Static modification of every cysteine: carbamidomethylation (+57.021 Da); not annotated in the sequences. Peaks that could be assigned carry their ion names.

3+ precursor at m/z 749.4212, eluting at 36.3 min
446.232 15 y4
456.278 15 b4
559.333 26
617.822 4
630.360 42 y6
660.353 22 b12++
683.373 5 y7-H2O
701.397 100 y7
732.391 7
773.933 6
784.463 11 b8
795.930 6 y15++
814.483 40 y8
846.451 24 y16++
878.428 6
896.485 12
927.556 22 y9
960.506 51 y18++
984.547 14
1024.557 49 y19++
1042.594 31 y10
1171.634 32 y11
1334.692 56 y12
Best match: VVKEVTGAKYEDLLAAIEAAR (secure)
Modified residues: none
Error: +4.4 ppm
Bonds covered: 14 of 20
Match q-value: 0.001
Order not fixed by the main ion series: G7-A8, A16-I17, E18-R21

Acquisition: The sample was taken from Arabidopsis thaliana. The sample: material: rosette leaf, StrepTactin affinity eluate. Peptides were generated by digestion with trypsin. The instrument in this experiment was Q Exactive.